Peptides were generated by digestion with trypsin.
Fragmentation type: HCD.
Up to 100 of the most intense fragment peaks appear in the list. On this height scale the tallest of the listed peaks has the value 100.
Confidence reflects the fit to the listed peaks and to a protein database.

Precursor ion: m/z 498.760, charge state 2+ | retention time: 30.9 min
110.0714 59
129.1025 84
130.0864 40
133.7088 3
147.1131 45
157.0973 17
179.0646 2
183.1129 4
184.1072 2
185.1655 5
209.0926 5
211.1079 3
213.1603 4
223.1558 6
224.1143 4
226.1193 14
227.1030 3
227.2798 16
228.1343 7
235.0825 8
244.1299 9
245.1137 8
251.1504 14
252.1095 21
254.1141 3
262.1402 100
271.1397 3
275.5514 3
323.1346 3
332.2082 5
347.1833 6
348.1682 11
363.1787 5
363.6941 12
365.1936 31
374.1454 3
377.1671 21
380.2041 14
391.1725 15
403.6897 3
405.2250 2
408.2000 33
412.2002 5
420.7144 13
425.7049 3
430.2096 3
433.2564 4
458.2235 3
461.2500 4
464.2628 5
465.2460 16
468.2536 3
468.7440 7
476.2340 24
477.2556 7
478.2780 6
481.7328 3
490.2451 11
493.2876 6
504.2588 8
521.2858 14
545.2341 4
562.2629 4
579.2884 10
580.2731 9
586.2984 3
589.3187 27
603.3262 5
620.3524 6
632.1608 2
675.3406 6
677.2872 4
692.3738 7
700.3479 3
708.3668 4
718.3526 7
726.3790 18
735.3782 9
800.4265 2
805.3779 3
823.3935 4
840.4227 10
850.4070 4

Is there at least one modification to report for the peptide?
Yes; carbamylation on the N-terminus.

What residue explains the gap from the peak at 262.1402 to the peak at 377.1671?
Peak-to-peak difference 115.0269; matches aspartate (D), residue mass 115.0269.

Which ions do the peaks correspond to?
147.1131: y1 +K, 262.1402: y2 +D, 377.1671: y3 +D, 476.2340: y4 +V, 589.3187: y5 +L, 726.3790: y6 +H, 363.6941: y6++, 840.4227: y7 +N, 420.7144: y7++, 157.0973: b1 +(+43.01)-L, 271.1397: b2 +N, 408.2000: b3 +H, 521.2858: b4 +L, 620.3524: b5 +V, 735.3782: b6 +D, 850.4070: b7 +D, 425.7049: b7++, 130.0864: y1-NH3, 244.1299: y2-H2O, 245.1137: y2-NH3, 458.2235: y4-H2O, 708.3668: y6-H2O, 823.3935: y7-NH3, 412.2002: y7-NH3++, 254.1141: b2-NH3, 391.1725: b3-NH3, 504.2588: b4-NH3, 603.3262: b5-NH3, 718.3526: b6-NH3, 129.1025: a1, 380.2041: a3, 493.2876: a4, 490.2451: p-NH3++, 185.1655: int. LV-CO, 213.1603: int. LV, 223.1558: int. HL-CO, 224.1143: int. NH-CO, 251.1504: int. HL, 252.1095: int. NH, 365.1936: int. NHL, 464.2628: int. NHLV, 465.2460: int. HLVD, 110.0714: immonium H

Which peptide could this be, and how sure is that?
#1 (+43.01)-LNHLVDDK: highly likely

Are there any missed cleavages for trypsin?
No missed sites.

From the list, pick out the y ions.
y1, y2, y3, y4, y5, y6 and y7.

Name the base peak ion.
You are looking at y2 at m/z 262.1402, which corresponds to the last 2 residues (DK), charge 1+.

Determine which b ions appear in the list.
b1, b2, b3, b4, b5, b6 and b7.